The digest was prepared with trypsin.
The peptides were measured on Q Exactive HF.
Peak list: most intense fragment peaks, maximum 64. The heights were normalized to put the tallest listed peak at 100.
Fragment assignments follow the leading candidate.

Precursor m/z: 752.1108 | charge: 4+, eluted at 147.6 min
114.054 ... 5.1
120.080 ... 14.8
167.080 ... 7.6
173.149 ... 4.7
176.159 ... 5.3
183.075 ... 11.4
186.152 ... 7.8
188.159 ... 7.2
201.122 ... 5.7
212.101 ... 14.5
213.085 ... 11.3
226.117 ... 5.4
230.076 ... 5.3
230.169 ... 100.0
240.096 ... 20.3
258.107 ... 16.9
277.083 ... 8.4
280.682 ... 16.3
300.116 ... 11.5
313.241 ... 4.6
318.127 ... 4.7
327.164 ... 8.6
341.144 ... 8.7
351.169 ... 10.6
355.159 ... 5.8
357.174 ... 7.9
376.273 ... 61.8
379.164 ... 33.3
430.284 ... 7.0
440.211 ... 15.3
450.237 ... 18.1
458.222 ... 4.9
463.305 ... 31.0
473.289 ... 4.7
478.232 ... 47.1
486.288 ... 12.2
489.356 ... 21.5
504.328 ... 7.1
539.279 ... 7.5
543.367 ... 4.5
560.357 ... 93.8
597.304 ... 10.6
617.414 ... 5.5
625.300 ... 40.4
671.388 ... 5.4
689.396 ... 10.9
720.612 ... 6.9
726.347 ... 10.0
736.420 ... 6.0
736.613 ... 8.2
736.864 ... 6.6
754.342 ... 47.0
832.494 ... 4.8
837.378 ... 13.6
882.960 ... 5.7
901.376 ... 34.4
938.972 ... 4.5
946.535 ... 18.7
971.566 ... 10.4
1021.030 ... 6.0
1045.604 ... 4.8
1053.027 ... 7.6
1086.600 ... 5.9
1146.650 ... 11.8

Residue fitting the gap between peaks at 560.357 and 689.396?
gap=129.039; residue=glutamate (E); residue mass=129.043

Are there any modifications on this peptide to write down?
Yes. Mods: a TMT 6/10/11-plex tag on the N-terminus, methylthio (MMTS) blocking on C1, oxidation on M5, a TMT 6/10/11-plex tag on K11, oxidation on M15 and a TMT 6/10/11-plex tag on K19.

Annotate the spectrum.
376.27,y(1)
463.31,y(2)
560.36,y(3)
280.68,y(3)^2+
689.40,y(4)
882.96,y(11)^2+
1053.03,y(14)^2+
379.16,b(1)
478.23,b(2)
625.30,b(3)
754.34,b(4)
901.38,b(5)
671.39,y(4)-H2O
938.97,y(12)-NH3^2+
1021.03,y(14)-CH4SO^2+
837.38,b(5)-CH4SO
351.17,a(1)
450.24,a(2)
597.30,a(3)
726.35,a(4)
212.10,int(PN)
230.08,int(ND)
277.08,int(EM[Oxidation])
341.14,int(PNE)
473.29,int(DK[TMT6plex])
120.08,Imm-F
230.17,intact tag

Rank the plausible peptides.
[TMT6plex]-C[Methylthio]VFEM[Oxidation]PNENDK[TMT6plex]LNDM[Oxidation]EPSK[TMT6plex]
Match confidence: 99%
Alternative assignments: n/a

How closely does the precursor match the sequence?
The computed m/z is 752.1137; the error is therefore -3.9 ppm.